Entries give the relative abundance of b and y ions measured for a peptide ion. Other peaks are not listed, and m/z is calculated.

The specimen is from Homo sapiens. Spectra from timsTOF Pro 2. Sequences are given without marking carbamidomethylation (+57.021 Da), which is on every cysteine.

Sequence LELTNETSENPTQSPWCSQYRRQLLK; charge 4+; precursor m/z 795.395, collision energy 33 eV
243.134,100.0% "b2"
356.218,76.4% "b3"
571.309,69.9% "b5"
596.352,42.3% "y9^2"
700.351,93.5% "b6"
769.406,30.1% "y11^2"
801.399,65.9% "b7"
817.933,91.8% "y12^2"
861.449,62.6% "y13^2"
888.431,61.0% "b8"
925.478,74.0% "y14^2"
976.002,72.4% "y15^2"
1017.474,68.3% "b9"
1024.528,53.7% "y16^2"
1081.550,63.4% "y17^2"
1131.516,60.2% "b10"

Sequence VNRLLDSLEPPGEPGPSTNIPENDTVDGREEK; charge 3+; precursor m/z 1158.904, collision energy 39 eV
618.321,71.8% "y5"
710.875,100.0% "b13^2"
933.464,44.4% "y8"
1027.985,64.9% "y19^2"
1040.573,47.9% "b9"
1218.070,86.3% "y23^2"
1382.649,54.7% "y26^2"
1501.713,41.0% "y13"

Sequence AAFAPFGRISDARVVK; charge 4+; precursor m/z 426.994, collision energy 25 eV
501.351,64.7% "y4"
550.830,37.4% "y10^2"
572.388,43.3% "y5"
624.365,81.8% "y11^2"
672.891,100.0% "y12^2"
774.447,33.7% "y7"

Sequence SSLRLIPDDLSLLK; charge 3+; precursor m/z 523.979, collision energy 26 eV
335.716,57.0% "b6^2"
444.257,69.5% "b4"
450.755,67.6% "y8^2"
460.313,42.2% "y4"
499.269,53.5% "b9^2"
557.341,100.0% "b5"
573.397,38.7% "y5"
670.425,78.9% "b6"
688.424,37.5% "y6"
698.432,50.4% "y12^2"
803.451,24.2% "y7"
882.504,35.5% "b8"
900.504,51.2% "y8"
997.531,34.8% "b9"
1126.672,24.6% "y10"